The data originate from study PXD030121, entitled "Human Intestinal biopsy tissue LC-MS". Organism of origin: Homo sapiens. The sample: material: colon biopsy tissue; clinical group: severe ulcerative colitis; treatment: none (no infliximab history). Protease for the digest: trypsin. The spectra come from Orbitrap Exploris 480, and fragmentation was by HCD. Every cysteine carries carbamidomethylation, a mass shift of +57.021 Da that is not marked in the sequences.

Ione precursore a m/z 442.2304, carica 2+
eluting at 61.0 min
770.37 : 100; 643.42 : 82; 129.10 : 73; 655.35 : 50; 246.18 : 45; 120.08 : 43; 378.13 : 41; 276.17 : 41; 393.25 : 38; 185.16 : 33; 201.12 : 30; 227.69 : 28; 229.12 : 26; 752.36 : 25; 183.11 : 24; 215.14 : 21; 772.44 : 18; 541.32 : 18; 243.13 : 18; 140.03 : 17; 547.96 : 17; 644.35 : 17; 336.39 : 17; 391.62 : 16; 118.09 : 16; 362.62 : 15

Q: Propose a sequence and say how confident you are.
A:
1. LDDFFKV - high, 99%

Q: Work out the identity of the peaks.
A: 118.09 y_1 | 120.08 immonium F | 201.12 a_2 | 229.12 b_2 | 246.18 y_2 | 276.17 int(FK) | 378.13 int(DDF) | 393.25 y_3 | 655.35 y_5 | 752.36 y_6-H2O | 770.37 y_6

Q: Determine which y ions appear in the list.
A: y1, y2, y3, y5 and y6.